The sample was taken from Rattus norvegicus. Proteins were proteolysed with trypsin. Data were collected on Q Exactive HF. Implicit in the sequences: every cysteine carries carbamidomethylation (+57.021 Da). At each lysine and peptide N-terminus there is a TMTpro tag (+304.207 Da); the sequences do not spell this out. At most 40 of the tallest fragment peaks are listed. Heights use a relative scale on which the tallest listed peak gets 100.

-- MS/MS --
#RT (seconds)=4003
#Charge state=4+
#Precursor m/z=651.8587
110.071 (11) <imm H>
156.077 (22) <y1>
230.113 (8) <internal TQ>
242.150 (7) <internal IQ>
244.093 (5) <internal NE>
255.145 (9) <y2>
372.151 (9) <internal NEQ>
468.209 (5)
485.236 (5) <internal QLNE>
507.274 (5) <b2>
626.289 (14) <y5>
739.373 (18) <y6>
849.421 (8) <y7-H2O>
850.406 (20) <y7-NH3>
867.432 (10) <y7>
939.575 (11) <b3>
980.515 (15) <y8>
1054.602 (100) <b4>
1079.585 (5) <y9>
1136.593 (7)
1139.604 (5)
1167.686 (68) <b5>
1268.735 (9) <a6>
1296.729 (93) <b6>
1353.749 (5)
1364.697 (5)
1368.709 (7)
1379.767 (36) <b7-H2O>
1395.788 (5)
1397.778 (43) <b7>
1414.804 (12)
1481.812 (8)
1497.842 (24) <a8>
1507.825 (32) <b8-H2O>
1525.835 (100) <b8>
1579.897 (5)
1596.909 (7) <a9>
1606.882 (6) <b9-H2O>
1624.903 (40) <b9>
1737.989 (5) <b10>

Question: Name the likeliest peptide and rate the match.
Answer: SDKDLETQVIQLNEQVH
Probability: 99%
Other contenders: none

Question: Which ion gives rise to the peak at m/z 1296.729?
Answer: m/z 1296.729: b6, the first 6 residues (SDKDLE), charge 1+.

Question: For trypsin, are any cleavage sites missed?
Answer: No cut occurred after K3, so the count is 1.

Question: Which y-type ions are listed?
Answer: y1, y2, y5, y6, y7, y8 and y9.

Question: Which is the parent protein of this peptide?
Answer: Microtubule-associated protein RP/EB family member 2 (Mapre2, Q3B8Q0), residues 235 to 251 (not unique: other genes encoding it, 1).